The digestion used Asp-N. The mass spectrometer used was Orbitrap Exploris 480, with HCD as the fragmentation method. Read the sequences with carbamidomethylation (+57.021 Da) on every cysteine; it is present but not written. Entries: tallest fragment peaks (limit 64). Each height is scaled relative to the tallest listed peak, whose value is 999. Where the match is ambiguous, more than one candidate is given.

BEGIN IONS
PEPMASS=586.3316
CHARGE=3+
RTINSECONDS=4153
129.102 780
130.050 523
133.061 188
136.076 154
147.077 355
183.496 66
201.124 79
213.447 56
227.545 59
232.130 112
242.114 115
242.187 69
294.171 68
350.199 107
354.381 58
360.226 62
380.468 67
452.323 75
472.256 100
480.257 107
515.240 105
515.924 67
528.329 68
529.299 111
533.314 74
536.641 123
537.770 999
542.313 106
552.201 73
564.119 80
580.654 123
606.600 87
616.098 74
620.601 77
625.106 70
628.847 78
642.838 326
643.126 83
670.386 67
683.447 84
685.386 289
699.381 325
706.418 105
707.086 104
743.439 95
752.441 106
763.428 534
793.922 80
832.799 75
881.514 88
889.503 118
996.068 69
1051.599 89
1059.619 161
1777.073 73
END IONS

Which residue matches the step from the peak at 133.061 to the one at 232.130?
The separation is 99.069, consistent with valine (V) at residue mass 99.068.

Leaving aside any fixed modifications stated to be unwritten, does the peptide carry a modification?
Negative.

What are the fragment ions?
133.06 [y1], 136.08 [Y immonium], 232.13 [y2], 350.20 [b6^2], 360.23 [y3], 452.32 [internal PLIK], 480.26 [b8^2], 537.77 [b9^2], 580.65 [prec-17^3], 642.84 [b11^2], 683.45 [y6], 763.43 [b13^2]

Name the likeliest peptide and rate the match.
DGRTIRYPDPLIKVN (confidence 99%)

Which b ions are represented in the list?
b6, b8, b9, b11 and b13.

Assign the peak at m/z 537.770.
The m/z 537.770 peak is b9^2, meaning the first 9 residues (DGRTIRYPD), charge 2+.

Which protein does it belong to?
40S ribosomal protein S4 (LOC113495374, A0A7E5VNH5), residues 143 to 157.

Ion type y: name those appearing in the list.
y1, y2, y3 and y6.